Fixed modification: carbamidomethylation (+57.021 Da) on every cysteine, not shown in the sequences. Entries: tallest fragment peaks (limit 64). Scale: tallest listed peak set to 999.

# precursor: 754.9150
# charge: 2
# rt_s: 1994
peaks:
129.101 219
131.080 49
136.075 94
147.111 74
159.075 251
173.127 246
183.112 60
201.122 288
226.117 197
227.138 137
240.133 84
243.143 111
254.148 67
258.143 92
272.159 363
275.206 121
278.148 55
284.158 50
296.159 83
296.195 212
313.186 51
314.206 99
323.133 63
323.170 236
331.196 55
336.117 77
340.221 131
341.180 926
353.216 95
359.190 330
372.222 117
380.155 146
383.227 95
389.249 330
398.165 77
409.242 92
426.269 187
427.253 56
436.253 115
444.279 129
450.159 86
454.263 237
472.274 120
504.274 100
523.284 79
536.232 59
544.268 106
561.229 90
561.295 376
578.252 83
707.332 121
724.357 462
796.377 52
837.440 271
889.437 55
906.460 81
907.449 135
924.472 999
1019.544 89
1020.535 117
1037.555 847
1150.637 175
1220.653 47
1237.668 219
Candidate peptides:
#1 TGLSIISLYGDNKK, almost certain
Elemental formula: C67H113N17O22
Share of listed intensity explained: 80%
Cleavages seen: 12 of 13
Protein match: Uncharacterized conserved protein UCP016719 (Fjoh_4816, A5FAF7)
Precursor neutral mass: 1507.815 Da
Order not fixed by the main ion series: T1-G2
What each peak is: 129.101 (y1-H2O) | 131.080 (a2) | 136.075 (immonium Y) | 147.111 (y1) | 159.075 (b2) | 173.127 (internal LS-CO) | 183.112 (internal LS-H2O) | 201.122 (internal LS) | 240.133 (internal GLS-H2O) | 243.143 (internal NK) | 254.148 (b3-H2O) | 258.143 (internal GLS) | 272.159 (b3) | 275.206 (y2) | 296.195 (internal LSI-H2O) | 314.206 (internal LSI) | 331.196 (a4) | 336.117 (internal YGD) | 341.180 (b4-H2O) | 359.190 (b4) | 372.222 (y3-NH3) | 389.249 (y3) | 444.279 (a5) | 450.159 (internal YGDN) | 454.263 (b5-H2O) | 472.274 (b5) | 504.274 (y4) | 544.268 (y5-NH3) | 561.295 (y5) | 707.332 (y6-NH3) | 724.357 (y6) | 837.440 (y7) | 906.460 (y8-H2O) | 907.449 (y8-NH3) | 924.472 (y8) | 1019.544 (y9-H2O) | 1020.535 (y9-NH3) | 1037.555 (y9) | 1150.637 (y10) | 1220.653 (y11-NH3) | 1237.668 (y11)

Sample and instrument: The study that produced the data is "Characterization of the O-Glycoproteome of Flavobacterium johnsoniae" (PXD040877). The biological material was derived from Flavobacterium johnsoniae UW101. The sample: strain: UW101; material: soluble fraction; extract: SDS-PAGE gel bands, trypsin digest. Proteins were digested with trypsin. Spectra were acquired on Orbitrap Fusion Lumos.